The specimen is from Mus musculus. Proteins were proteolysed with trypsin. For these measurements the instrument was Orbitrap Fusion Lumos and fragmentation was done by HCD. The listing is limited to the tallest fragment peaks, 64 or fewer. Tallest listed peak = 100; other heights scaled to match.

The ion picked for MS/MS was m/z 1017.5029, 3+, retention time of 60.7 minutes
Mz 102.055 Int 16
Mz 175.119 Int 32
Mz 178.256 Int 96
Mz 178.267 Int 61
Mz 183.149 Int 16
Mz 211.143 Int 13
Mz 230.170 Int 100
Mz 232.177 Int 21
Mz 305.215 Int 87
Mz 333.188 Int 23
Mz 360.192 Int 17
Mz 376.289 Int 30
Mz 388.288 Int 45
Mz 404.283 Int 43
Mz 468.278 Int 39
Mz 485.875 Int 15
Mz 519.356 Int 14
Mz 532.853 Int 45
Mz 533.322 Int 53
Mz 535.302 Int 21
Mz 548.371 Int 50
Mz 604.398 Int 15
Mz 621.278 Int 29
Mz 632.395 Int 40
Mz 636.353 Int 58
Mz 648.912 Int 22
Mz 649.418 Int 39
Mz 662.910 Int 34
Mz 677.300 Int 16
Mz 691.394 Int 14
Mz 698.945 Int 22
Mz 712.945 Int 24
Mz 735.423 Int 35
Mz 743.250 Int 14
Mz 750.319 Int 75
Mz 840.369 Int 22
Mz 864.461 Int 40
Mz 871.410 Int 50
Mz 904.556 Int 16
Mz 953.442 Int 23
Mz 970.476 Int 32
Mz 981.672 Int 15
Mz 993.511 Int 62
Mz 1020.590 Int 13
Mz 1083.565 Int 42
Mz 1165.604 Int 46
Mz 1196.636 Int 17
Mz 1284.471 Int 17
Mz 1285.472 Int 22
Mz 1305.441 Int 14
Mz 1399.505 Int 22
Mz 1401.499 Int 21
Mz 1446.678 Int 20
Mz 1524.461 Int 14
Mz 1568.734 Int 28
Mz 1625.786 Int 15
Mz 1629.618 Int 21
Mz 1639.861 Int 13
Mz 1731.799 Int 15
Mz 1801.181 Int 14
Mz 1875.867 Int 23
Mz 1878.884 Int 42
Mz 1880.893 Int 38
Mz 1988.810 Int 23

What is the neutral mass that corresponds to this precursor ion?
3049.487 Da, calculated as (m/z − 1.00728) × 3.

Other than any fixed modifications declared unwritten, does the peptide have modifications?
Yes. To be listed: a TMTpro tag on the N-terminus, a TMTpro tag on K4, carbamidomethylation on C13 and carbamidomethylation on C16.

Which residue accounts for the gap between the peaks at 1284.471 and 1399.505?
Here the gap is 115.034, a match for aspartate (D) with its residue mass of 115.027.

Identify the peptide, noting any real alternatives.
[+304.2071]-VEVK[+304.2071]PYVLDDQMC[+57.0215]DEC[+57.0215]QGTR [confident, 99%]

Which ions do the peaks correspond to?
| m/z | ion |
|---|---|
| 305.215 | whole tag |
| 750.319 | y6 |
| 533.322 | b2 |
| 532.853 | b4++ |
| 404.283 | b1 |
| 632.395 | b3 |
| 662.910 | b6++ |
| 175.119 | y1 |
| 376.289 | a1 |
| 621.278 | y5 |
| 333.188 | y3 |
| 1399.505 | y11 |
| 1285.472 | y10 M+1 |
| 360.192 | internal PYV |
| 1284.471 | y10 |
| 102.055 | imm E |
| 604.398 | a3 |

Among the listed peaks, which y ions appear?
y1, y3, y5, y6, y10 and y11.

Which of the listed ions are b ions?
b1, b2, b3, b4 and b6.

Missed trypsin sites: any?
No site was missed.